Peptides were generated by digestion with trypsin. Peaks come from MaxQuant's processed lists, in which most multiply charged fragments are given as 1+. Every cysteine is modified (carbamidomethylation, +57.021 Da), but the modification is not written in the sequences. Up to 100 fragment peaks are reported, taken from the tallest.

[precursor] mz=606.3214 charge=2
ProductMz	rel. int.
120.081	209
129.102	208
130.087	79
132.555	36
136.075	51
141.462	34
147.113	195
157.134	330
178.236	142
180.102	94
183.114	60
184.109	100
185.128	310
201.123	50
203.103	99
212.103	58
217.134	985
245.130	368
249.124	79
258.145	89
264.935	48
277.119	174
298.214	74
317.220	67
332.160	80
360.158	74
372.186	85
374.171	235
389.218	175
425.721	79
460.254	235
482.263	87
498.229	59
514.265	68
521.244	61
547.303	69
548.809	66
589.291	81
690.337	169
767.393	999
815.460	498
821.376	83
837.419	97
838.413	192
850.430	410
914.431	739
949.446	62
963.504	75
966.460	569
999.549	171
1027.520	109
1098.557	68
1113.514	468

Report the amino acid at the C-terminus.
K (lysine).

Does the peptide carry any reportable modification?
Yes, oxidation on M4.

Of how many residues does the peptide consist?
11 amino acid residues.

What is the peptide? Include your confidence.
LAIM[Oxidation]GYTEGIK (prob. 99%)

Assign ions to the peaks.
y1-18: 129.102
y1-17: 130.087
imm Y: 136.075
y1: 147.113
a2: 157.134
b2: 185.128
b3: 298.214
y3: 317.220
y9-64^2: 482.263
y9^2: 514.265
y5: 547.303
y7: 767.393
y8-64: 850.430
y8: 914.431
y9: 1027.520
y10: 1098.557

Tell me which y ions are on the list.
y1, y3, y5, y7, y8, y9 and y10.

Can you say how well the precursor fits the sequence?
Calculated m/z: 606.3207; error: +1.2 ppm.

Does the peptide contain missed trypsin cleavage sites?
No.